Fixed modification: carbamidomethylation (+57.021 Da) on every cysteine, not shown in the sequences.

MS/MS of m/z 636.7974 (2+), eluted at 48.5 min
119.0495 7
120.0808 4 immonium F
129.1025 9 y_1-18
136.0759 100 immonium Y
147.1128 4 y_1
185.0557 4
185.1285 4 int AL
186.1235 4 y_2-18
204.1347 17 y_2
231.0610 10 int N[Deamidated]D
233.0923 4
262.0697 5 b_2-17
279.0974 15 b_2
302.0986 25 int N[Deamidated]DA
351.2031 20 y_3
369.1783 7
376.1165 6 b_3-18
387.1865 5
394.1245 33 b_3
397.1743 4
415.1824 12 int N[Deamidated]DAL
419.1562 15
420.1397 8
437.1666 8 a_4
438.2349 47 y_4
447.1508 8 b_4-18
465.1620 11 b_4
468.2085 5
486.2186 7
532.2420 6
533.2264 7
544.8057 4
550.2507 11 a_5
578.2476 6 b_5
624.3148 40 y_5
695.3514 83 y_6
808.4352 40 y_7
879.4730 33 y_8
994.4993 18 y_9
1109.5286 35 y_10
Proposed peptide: YN[Deamidated]DALAWSFGK (0.99)
PTMs: deamidation on N2 | Error: -1.6 ppm | Explained intensity: 88% | Bonds covered: 10 of 10 | Protein: Disintegrin and metalloproteinase domain-containing protein 30 (ADAM30, Q9UKF2)

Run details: Organism(s): Homo sapiens. The digest was prepared with trypsin. Fragmentation = HCD.